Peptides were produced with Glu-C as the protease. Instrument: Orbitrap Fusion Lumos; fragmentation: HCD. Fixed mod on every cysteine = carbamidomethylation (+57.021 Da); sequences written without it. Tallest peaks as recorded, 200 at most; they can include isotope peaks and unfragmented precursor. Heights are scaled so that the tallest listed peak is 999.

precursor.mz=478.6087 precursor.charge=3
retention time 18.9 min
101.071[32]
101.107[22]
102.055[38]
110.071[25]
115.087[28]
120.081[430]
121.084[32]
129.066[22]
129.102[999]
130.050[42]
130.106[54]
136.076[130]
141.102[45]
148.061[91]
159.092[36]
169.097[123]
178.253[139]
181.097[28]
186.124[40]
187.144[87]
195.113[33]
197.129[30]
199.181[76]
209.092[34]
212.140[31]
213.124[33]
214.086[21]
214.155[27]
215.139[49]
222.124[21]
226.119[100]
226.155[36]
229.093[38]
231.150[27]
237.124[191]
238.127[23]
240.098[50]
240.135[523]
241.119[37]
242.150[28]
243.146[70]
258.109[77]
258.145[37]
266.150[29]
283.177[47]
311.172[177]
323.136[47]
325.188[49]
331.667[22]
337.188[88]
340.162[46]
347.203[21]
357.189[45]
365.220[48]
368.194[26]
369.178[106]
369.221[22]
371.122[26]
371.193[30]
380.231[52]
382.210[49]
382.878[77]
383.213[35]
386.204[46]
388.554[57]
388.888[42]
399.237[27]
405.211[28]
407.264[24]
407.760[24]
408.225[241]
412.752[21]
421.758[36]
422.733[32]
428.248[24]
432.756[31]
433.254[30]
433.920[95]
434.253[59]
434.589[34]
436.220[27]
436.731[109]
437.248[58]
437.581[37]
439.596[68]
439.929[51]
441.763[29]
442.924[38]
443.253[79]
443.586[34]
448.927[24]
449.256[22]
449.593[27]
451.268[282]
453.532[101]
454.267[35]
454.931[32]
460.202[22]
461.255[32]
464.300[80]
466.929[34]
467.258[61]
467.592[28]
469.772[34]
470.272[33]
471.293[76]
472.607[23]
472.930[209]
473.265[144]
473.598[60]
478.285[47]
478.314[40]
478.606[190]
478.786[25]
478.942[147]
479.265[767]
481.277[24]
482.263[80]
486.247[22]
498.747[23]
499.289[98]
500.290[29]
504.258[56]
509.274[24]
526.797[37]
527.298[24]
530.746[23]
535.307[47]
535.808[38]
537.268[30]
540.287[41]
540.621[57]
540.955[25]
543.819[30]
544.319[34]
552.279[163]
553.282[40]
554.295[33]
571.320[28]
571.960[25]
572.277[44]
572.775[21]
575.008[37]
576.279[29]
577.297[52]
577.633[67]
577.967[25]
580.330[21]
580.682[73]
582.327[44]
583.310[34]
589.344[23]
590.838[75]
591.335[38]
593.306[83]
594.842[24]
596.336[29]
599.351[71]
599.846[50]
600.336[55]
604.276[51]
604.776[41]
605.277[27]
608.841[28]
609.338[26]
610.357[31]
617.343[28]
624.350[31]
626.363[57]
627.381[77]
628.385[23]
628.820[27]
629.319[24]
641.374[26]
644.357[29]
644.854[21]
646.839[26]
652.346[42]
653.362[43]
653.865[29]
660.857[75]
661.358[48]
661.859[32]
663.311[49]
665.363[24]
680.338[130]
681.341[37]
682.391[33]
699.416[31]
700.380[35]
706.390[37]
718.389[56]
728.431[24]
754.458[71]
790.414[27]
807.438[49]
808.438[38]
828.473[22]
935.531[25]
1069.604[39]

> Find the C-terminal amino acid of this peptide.
Alanine, i.e. A.

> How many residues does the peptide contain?
Peptide length = 12 residues.

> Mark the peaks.
101.071 imm Q, 101.107 a1, 102.055 imm E, 120.081 imm F, 121.084 imm F iso1, 237.124 y2, 238.127 y2 iso1, 240.135 y4++, 241.119 b2-NH3, 258.145 b2, 357.189 internal NNK, 365.220 y3, 368.194 b3-H2O, 369.178 b3-NH3, 371.193 internal EQI, 386.204 b3, 412.752 b7-NH3++, 461.255 y4-H2O, 469.772 b8-NH3++, 470.272 internal LNNK, 471.293 a4, 472.607 prec-H2O+++, 472.930 prec-NH3+++, 473.265 prec-NH3+++ iso1, 473.598 prec-NH3+++ iso2, 478.606 prec+++, 478.942 prec+++ iso1, 481.277 b4-H2O, 482.263 b4-NH3, 499.289 b4, 500.290 b4 iso1, 504.258 internal NNKF, 526.797 b9-NH3++, 527.298 b9-NH3++ iso1, 535.307 b9++, 535.808 b9++ iso1, 576.279 y5-NH3, 580.330 y10-NH3++, 590.838 b10-NH3++, 591.335 b10-NH3++ iso1, 593.306 y5, 599.351 b10++, 610.357 b5-NH3, 627.381 b5, 628.385 b5 iso1, 644.357 y11-H2O++, 644.854 y11-H2O++ iso1, 653.362 y11++, 653.865 y11++ iso1, 706.390 y6, 728.431 b6, 790.414 y7-NH3, 807.438 y7, 808.438 y7 iso1, 935.531 y8, 1069.604 b9

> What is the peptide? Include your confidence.
KEQIKTLNNKFA
Conf.: firm, 99%
Competing matches: none

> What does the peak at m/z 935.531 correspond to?
The annotation at m/z 935.531 is y8, which stands for the last 8 residues (KTLNNKFA), charge 1+.

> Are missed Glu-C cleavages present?
1 (after E2).

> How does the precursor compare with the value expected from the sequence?
The m/z calculates to 478.6085, so the error is +0.3 ppm.